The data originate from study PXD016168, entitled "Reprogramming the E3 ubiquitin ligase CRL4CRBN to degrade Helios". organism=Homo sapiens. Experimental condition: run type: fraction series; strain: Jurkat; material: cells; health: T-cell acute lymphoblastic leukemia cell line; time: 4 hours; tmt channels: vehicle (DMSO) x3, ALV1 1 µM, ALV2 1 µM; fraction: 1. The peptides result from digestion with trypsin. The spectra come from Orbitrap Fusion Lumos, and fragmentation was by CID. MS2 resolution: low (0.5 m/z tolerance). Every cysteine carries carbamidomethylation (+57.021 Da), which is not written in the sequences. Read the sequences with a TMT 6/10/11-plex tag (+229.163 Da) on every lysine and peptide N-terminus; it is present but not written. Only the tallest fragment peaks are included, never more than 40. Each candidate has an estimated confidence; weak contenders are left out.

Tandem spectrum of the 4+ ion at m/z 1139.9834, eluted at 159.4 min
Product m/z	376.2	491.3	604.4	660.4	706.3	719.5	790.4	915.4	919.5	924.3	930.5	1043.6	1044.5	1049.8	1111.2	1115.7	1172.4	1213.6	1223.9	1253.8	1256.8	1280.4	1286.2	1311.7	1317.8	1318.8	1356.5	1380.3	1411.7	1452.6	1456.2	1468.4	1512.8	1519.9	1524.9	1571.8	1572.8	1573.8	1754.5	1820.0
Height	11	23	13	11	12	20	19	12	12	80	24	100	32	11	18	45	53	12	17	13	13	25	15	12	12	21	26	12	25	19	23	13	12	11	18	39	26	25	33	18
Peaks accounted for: y1 +K = 376.2, y2 +D = 491.3, y3 +L = 604.4, y4 +D = 719.5, y5 +A = 790.4, y6 +E = 919.5, y19^2 = 1253.8, y20^2 +D = 1311.7, y22^2 +S(+79.97)D = 1452.6, y28^3 = 1172.4, b6 = 930.5, b7 +L = 1043.6, b11 = 1411.7, b25^2 = 1571.8, b28^2 +HDI = 1754.5, b29^2 +M = 1820.0, y11-H2O = 1512.8, y23-H3PO4^2 = 1468.4, y24^3 or y25-H3PO4^3 = 1049.8, b12 or y24-H3PO4^2 = 1524.9, p-H3PO4^4 = 1115.7, b7 isotope = 1044.5
Best match: QLNSEELPDGVLES(+79.97)DDDEDEDDEEDHDIMEADLDK (moderate)